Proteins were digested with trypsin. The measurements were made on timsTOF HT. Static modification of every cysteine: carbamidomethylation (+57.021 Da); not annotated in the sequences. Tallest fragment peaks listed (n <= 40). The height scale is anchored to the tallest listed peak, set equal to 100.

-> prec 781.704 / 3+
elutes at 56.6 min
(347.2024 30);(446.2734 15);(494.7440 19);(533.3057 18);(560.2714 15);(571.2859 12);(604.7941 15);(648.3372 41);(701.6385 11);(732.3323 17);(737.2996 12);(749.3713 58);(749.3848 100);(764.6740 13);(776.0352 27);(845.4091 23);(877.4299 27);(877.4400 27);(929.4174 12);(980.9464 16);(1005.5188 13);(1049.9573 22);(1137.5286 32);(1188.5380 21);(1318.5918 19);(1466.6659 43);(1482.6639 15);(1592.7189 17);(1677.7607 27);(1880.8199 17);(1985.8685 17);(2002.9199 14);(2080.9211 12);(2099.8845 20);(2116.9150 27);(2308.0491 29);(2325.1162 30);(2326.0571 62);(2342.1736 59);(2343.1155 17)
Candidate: LINFDNQYESNQQTDSVTAR
Conf.: 99%
Close rivals: nothing close
Elemental formula: C98H151N29O38
Monoisotopic mass: 2342.0775 Da
Bonds covered: 10 of 19
Observed mass: 2342.090 Da
Specificity: one end was not made by the enzyme
Stretches of unproven order: N3-Q7, Y8-E9, N11-Q12, T18-R20
Peak identities: y3+ +TAR at 347.20 | y4+ +V at 446.27 | y5+ +S at 533.31 | y6+ +D at 648.34 | y7+ +T at 749.38 | y8+ +Q at 877.44 | y10++ +NQ at 560.27 | y18+ at 2116.92 | b7+ at 845.41 | b9+ +YE at 1137.53 | b12+ +SNQ at 1466.67 | y9-NH3++ at 494.74 | y11-H2O+ at 1188.54 | y12-NH3+ at 1318.59 | y17-NH3+ at 1985.87 | y18-NH3+ at 2099.88 | y18-H2O++ at 1049.96 | b14-H2O+ at 1677.76 | b16-NH3+ at 1880.82 | b18-NH3+ at 2080.92 | p-NH3+++ at 776.04